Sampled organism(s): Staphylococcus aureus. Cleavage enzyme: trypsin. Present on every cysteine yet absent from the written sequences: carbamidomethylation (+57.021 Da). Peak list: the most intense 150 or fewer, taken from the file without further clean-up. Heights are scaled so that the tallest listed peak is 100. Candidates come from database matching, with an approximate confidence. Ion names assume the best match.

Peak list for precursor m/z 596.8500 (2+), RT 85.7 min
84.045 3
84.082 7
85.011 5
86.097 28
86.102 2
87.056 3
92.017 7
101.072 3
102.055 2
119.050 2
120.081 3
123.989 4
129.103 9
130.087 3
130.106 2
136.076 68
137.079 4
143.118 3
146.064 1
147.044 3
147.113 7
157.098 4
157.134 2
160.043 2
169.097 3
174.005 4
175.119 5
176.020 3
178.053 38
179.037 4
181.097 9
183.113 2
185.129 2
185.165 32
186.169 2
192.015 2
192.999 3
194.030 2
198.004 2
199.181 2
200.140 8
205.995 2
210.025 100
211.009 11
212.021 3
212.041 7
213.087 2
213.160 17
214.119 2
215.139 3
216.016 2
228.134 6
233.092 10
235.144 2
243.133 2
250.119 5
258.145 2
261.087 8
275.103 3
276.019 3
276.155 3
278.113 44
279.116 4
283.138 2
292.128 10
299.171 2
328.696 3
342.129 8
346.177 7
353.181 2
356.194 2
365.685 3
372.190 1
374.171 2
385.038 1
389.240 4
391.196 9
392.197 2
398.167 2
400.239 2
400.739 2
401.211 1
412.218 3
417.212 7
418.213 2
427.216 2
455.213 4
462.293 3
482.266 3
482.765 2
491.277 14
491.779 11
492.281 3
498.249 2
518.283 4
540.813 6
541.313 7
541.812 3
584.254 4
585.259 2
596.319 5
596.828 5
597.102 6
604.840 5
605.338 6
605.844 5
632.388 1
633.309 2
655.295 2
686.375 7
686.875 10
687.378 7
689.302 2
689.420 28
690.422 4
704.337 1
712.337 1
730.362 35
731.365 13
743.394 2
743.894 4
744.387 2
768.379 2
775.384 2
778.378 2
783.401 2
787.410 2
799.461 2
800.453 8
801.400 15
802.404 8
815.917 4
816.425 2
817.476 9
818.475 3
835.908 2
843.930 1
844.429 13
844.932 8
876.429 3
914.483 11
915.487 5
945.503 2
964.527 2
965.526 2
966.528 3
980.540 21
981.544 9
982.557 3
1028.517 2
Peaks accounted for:
m/z 84.045: imm. Q-NH3
m/z 84.082: imm. K-NH3
m/z 86.097: imm. L/I
m/z 101.072: imm. Q
m/z 129.103: y1-H2O
m/z 130.087: y1-NH3
m/z 130.106: y1-H2O isotope
m/z 136.076: imm. Y
m/z 137.079: imm. Y isotope
m/z 147.113: y1
m/z 185.165: a2
m/z 186.169: a2 isotope
m/z 213.160: b2
m/z 228.134: GGI internal
m/z 356.194: QGGI internal
m/z 391.196: VYQ internal
m/z 392.197: VYQ internal isotope
m/z 400.239: y8-H2O^2
m/z 400.739: y8-H2O^2 isotope
m/z 462.293: y4
m/z 482.266: y9-NH3^2
m/z 482.765: y9-NH3^2 isotope
m/z 689.420: y7
m/z 690.422: y7 isotope
m/z 799.461: y8-H2O
m/z 800.453: y8-NH3
m/z 817.476: y8
m/z 818.475: y8 isotope
m/z 980.540: y9
m/z 981.544: y9 isotope
What it could be:
#1 LVYQGGITTIK, probability 0.99
Mods: none; Molecular formula: C55H93N13O16; Theoretical neutral mass: 1191.6863 Da; Mass error: -0.7 ppm; Intensity explained: 30%; Bonds covered: 5 of 10; Precursor neutral mass: 1191.685 Da